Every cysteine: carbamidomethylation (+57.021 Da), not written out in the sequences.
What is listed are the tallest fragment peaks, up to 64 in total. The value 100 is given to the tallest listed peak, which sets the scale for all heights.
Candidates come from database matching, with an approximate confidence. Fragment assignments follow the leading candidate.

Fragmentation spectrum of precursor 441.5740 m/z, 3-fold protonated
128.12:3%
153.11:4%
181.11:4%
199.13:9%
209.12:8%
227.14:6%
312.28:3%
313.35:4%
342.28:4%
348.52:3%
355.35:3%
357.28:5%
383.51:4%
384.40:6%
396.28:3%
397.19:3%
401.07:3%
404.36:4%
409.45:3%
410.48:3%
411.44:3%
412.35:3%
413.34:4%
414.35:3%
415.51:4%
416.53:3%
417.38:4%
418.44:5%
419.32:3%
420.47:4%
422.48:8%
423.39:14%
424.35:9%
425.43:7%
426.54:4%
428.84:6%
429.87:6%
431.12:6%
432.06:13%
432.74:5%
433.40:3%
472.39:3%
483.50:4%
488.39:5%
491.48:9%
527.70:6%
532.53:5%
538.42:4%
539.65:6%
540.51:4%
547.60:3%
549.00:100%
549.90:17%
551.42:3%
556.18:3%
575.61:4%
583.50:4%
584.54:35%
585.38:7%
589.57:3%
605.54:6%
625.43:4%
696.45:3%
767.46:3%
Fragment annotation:
y3 +PLK: 357.28
y4 +M: 488.39
y5 +H: 625.43
y6 +A: 696.45
y7 +A: 767.46
y9^2+ +TI: 491.48
y10^2+ +D: 549.00
y11^2+ +A: 584.54
b2 +[Acetyl]-LA: 227.14
b3 +D: 342.28
a1: 128.12
a2: 199.13
y8-18^2+ or y8-17^2+: 432.06
Candidates:
  [Acetyl]-LADTIAAHMPLK, 75%

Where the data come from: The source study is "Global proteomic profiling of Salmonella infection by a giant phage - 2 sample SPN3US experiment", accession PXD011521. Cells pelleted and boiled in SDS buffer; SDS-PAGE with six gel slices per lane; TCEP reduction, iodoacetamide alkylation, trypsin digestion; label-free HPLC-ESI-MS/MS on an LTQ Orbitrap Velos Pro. Cleaved with trypsin. MS instrument: LTQ Orbitrap Velos. Low-resolution MS/MS; allow 0.5 m/z on fragment masses.